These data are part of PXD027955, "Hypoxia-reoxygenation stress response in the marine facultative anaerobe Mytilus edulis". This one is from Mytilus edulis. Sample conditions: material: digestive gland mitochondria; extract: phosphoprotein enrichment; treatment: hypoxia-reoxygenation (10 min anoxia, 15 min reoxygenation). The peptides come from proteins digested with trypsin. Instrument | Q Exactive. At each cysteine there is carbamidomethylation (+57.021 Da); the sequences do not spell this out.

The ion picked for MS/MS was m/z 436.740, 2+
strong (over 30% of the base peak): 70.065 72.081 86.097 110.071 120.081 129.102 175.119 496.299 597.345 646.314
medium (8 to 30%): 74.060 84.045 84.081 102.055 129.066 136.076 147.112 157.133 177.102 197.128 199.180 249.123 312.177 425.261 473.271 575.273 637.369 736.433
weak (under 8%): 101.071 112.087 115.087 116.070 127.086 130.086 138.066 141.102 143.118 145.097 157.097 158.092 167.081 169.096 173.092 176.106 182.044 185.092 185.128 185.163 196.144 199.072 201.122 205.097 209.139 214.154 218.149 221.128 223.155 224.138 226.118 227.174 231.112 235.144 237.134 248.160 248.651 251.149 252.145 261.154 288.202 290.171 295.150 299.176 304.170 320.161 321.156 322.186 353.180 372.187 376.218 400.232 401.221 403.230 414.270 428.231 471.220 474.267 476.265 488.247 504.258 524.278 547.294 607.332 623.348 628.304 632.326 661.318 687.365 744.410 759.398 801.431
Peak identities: y1 175.119, y2 312.177, y3 425.261, y4 496.299, y4++ 248.651, y5 597.345, y5++ 299.176, y6 744.410, y7 801.431, y7++ 401.221, b2 129.066, y1-NH3 158.092, y2-NH3 295.150, y5-H2O++ 290.171, a2 101.071, int TA-CO 145.097, int AL-CO 157.133, int TA 173.092, int GF-CO 177.102, int AL 185.128, int GF 205.097, int FT-CO 221.128, int LH-CO 223.155, int FT-H2O 231.112, int FT 249.123, int LH 251.149, int FTA 320.161, int ALH 322.186, imm. T 74.060, imm. L/I 86.097, imm. H 110.071, imm. R-NH3 112.087, imm. F 120.081
Match: AGFTALHR
ID confidence: 99%
Elemental formula: C39H61N13O10
Cleavages seen: 7 of 7
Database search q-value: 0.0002
Taxon: Mytilus edulis
Observed mass: 871.465 Da
Residues the ladder does not order: none